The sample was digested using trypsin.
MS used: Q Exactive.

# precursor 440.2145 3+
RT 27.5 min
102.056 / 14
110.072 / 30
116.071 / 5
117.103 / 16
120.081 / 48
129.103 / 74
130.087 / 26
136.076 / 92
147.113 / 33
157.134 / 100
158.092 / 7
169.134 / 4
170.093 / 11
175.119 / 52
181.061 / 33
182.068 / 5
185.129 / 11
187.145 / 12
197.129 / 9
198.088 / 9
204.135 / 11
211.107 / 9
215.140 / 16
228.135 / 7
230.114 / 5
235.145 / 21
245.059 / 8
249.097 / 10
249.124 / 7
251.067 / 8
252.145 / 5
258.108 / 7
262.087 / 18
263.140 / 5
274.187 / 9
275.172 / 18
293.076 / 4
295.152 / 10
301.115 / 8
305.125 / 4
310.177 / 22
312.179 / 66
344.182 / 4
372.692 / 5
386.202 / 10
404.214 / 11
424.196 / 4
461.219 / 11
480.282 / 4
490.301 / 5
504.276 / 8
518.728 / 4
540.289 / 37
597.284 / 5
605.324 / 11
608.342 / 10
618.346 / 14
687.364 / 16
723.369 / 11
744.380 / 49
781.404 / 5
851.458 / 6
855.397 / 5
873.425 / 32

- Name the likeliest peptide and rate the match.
  AINM[Oxidation]EGFVEHR
Confidence: almost certain

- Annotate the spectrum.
  imm(E) at 102.056; imm(H) at 110.072; imm(F) at 120.081; a2 at 157.134; y1-NH3 at 158.092; y1 at 175.119; b2 at 185.129; int. NM[Oxidation] at 262.087; y2-NH3 at 295.152; y2 at 312.179; y5++ at 344.182; y6++ at 372.692; y3-NH3 at 424.196; y4 at 540.289; y5 at 687.364; y6 at 744.380; y7 at 873.425
Further peaks fit a co-eluting peptide: VQELKDQGLYK [z=3] - y1 at 147.113; b2 at 228.135; y2 at 310.177; y4 at 480.282; y5 at 608.342; y6 at 723.369; y7 at 851.458